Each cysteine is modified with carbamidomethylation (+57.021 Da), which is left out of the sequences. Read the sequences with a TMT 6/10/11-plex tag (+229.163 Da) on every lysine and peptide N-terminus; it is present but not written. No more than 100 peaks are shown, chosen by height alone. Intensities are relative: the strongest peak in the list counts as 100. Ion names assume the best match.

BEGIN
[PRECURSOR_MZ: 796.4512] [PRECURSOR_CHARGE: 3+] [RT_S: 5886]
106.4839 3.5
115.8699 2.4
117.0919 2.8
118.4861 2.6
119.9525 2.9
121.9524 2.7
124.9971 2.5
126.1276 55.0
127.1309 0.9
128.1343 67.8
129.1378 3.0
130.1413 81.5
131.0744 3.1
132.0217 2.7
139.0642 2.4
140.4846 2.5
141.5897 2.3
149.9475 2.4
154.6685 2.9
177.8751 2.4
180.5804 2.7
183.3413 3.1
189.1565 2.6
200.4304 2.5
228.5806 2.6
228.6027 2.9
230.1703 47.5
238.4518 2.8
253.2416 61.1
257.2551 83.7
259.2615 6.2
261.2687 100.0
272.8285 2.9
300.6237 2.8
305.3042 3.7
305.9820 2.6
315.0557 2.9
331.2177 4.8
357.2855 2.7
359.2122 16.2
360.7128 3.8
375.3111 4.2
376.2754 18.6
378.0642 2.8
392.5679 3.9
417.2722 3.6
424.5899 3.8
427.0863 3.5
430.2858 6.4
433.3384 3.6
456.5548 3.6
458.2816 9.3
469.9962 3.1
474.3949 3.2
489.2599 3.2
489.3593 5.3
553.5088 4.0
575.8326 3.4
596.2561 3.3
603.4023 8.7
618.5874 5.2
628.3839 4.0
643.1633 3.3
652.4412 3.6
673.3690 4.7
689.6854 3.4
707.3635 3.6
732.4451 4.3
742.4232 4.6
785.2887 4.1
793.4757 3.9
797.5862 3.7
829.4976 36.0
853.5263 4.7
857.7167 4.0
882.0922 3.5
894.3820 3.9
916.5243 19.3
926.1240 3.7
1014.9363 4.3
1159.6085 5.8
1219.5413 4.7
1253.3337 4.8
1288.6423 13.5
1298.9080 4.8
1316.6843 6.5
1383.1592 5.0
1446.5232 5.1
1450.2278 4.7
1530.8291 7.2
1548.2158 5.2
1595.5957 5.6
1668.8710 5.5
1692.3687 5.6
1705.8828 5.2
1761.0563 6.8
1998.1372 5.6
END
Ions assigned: y1 (376.2754); y2 (489.3593); y3 (603.4023); y4 (732.4451); y5 (829.4976); y6 (916.5243); y8 (1159.6085); y9 (1288.6423); b1 (359.2122); b2 (458.2816); b4 (628.3839); b5 (742.4232); a1 (331.2177); a2 (430.2858); tag ion (230.1703); reporter (126.1276); reporter (127.1309); reporter (128.1343); reporter (129.1378); reporter (130.1413)
Sequences that fit:
1. EVLGNKENESPENIK | very strong
PTMs: only the fixed ones; Formula: C95[13C]12H178N23[15N]3O34; Calculated monoisotopic mass: 2386.3312 Da; Precursor mass error: +0.2 ppm; Backbone bonds with an ion: 12 of 14; Source protein: Molecular chaperone DnaK (MGAL_10B029984, A0A8B6FW92); Protein positions: 618-632; Organism: Mytilus galloprovincialis; Precursor neutral mass: 2386.332 Da

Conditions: Source species: Mytilus galloprovincialis. Experimental condition: run type: fraction series; material: gills; mixed conditions: control, solvent control (acetone) and TDCPP 10 µg/L at 7 and 28 days; extract: high pH reversed-phase peptide fraction; fraction: fraction 3. Digested with trypsin. Instrument for these spectra: LTQ Orbitrap Elite.